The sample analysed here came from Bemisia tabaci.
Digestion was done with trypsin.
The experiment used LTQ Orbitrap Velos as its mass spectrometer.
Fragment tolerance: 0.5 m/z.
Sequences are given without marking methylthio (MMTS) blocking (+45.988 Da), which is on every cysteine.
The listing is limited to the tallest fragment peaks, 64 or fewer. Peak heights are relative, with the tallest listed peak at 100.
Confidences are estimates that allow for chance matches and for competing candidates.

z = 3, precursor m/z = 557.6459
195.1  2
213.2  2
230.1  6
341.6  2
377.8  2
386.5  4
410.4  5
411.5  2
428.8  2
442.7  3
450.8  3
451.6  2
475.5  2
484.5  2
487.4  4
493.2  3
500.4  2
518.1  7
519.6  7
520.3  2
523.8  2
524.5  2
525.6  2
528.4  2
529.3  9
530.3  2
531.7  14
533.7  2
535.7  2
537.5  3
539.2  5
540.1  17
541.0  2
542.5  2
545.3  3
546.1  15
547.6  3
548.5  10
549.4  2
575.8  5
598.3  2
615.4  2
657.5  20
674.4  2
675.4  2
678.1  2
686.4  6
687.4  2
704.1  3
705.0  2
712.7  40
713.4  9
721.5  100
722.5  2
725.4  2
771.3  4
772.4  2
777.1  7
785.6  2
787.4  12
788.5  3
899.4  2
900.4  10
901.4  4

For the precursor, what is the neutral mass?
M = (m/z − 1.00728) × 3 = 1669.916 Da.

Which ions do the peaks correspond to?
487.4: y5
615.4: y6 +Q
686.4: y7 +A
787.4: y8 +T
900.4: y9 +I
450.8: y9++
575.8: y11++ +LH
657.5: y12++ +Y
721.5: y13++ +Q
785.6: y14++ +Q
230.1: b2 +TQ
771.3: b6
529.3: b9++ +ITA
713.4: b13++
687.4: y7 isotope
772.4: b6 isotope
788.5: y8 isotope
901.4: y9 isotope

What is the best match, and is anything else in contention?
1. TQQYLHITAQGLAVK (confidence 0.99)

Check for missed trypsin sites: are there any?
No.